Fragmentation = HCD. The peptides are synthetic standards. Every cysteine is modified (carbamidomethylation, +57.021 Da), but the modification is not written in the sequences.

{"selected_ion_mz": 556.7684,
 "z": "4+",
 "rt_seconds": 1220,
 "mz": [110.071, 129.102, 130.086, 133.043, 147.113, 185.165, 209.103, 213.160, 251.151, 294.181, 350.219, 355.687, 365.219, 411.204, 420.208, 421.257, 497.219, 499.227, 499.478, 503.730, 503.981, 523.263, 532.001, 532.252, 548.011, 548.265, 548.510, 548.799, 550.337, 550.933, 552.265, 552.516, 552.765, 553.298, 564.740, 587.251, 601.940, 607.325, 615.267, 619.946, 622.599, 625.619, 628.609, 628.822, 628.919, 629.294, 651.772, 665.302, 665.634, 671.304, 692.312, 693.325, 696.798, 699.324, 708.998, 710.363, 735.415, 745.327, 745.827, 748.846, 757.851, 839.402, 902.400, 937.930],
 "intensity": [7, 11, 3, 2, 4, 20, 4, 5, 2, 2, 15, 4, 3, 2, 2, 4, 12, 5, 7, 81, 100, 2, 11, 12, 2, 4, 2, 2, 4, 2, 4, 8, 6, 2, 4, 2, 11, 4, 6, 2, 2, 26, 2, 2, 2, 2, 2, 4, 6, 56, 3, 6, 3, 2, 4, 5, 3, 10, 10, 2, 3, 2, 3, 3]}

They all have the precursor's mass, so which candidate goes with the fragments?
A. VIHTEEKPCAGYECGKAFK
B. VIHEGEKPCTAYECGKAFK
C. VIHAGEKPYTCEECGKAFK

C, namely VIHAGEKPYTCEECGKAFK. Number of matched b and y ions: 16 for A, 16 for B and 27 for C.

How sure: 99%
Marked peaks:
  503.98 y17^4+ isotope
  503.73 y17^4+
  671.30 y17^3+
  625.62 y16^3+
  185.17 a2
  350.22 b3
  497.22 y12^3+
  532.25 y18^4+ isotope
  532.00 y18^4+
  129.10 y1-H2O
  601.94 y15^3+
  745.83 y12^2+ isotope
  745.33 y12^2+
  552.52 prec-NH3^4+
  110.07 H immonium
  693.33 b12^2+
  552.77 prec-NH3^4+ isotope
  615.27 y10^2+
  213.16 b2
  710.36 y6
  550.34 y5
  552.27 prec-H2O^4+
  209.10 HA internal
  607.33 b6
  147.11 y1
  421.26 b4
  709.00 y18^3+
  355.69 y6^2+
  564.74 y9^2+
  735.42 b7
  696.80 y11^2+
  757.85 b13^2+
  365.22 y3
  937.93 y16^2+
  902.40 y15^2+
  130.09 y1-NH3
  839.40 y7
  133.04 C(cam) immonium
  420.21 y7^2+
  548.80 b10^2+
  251.15 IH internal
  294.18 y2
  411.20 y7-H2O^2+
  748.85 b13-H2O^2+